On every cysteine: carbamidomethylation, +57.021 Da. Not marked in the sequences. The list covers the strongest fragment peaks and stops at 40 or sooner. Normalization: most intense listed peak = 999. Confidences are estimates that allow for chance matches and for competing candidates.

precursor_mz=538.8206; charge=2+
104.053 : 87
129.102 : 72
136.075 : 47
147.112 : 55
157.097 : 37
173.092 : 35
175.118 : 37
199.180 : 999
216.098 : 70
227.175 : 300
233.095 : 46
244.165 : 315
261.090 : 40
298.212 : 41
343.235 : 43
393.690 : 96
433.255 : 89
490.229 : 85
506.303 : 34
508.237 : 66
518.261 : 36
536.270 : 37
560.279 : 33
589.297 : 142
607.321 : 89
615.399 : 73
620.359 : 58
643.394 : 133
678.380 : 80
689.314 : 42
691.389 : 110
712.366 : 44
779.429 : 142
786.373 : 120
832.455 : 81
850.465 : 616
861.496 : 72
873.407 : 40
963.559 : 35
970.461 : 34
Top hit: LIATATYVPK
Estimated probability: 0.99
Could also be: none
Mods: none
Elemental formula: C51H85N11O14
Theoretical neutral mass: 1075.6277 Da
Mass error: -1.0 ppm
Intensity explained: 61%
Labelled peaks: 129.102 y1-H2O+, 136.075 imm. Y, 147.112 y1+, 173.092 AT internal, 199.180 a2+, 227.175 b2+, 244.165 y2+, 298.212 b3+, 343.235 y3+, 678.380 y6+, 779.429 y7+, 832.455 y8-H2O+, 850.465 y8+

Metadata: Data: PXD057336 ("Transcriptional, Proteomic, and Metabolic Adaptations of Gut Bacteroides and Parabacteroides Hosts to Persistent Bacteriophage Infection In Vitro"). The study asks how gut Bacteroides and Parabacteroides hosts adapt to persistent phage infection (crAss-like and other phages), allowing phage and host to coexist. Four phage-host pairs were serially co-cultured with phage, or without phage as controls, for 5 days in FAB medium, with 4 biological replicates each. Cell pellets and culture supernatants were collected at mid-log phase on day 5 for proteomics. Protease used: trypsin. Measured on Orbitrap Exploris 480 (HCD).